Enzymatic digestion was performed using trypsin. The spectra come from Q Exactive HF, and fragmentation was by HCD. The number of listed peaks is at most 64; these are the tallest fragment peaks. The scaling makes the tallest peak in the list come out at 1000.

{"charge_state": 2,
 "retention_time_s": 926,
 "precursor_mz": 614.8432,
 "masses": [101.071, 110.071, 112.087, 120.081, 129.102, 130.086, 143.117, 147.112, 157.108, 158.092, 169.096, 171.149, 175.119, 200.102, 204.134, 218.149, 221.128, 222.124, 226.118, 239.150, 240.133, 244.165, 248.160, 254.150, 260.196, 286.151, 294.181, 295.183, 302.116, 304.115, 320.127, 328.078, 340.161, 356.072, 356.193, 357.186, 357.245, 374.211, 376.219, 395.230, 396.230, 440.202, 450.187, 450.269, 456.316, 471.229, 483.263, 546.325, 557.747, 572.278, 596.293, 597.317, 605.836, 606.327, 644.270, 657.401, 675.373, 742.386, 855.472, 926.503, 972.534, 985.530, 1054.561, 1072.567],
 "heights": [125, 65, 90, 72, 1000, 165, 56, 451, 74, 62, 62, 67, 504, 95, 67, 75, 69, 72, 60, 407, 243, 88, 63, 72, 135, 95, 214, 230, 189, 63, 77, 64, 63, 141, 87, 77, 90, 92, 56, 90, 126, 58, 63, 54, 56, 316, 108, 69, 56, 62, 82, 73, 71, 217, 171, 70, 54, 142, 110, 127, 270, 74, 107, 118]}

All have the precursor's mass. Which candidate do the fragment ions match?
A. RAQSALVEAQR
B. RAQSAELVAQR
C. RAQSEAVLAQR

C; RAQSEAVLAQR. b and y ions matched to peaks: 6 for A, 6 for B and 9 for C.

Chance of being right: 99%
Assignments:
Q immonium	101.07
R-NH3 immonium	112.09
y1-H2O	157.11
y1-NH3	158.09
y1	175.12
y2-NH3	286.15
y3-NH3	357.19
y3	374.21
b5	572.28
precursor-H2O²⁺	605.84
precursor-NH3²⁺	606.33
y6	657.40
b7	742.39
b8	855.47
b9	926.50
b10	1054.56
y10	1072.57